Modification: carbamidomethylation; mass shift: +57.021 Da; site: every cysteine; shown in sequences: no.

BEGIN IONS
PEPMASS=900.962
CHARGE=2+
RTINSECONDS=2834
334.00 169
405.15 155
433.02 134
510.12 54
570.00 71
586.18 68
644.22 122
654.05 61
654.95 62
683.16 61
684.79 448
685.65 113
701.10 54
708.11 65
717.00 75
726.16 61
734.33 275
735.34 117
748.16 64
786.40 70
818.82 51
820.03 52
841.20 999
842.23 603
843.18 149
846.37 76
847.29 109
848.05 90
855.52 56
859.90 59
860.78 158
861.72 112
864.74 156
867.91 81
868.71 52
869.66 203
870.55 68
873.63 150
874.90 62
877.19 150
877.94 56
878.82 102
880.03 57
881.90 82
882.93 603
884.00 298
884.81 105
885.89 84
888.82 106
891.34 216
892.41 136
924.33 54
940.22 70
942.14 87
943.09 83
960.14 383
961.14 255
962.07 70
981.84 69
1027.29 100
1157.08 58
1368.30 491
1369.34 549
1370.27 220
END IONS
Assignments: y6+ = 586.18 | y9+ +PGT = 841.20 | y10+ +V = 940.22 | y11+ +S = 1027.29 | y14+ +PDE = 1368.30 | y14++ = 684.79 | y15++ +V = 734.33 | b3+ +YAV = 334.00 | b4+ +V = 433.02 | b9+ = 960.14 | b14+ = 1369.34 | y8-H2O+ = 726.16 | b9-H2O+ = 942.14 | a4+ = 405.15 | y9+ isotope = 842.23 | b9+ isotope = 961.14 | b14+ isotope = 1370.27
Best match: YAVVPDESVPGTGPASVR (confidence 90%)
Monoisotopic mass: 1799.9054 Da | Matched intensity: 50% | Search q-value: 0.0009 | Order not shown by the fragments: Y1-V3, P5-E7, P10-T12, G13-P14, A15-R18

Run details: The sample was digested using trypsin. Peptides were fragmented with CID. MS2 resolution: low (0.5 m/z tolerance).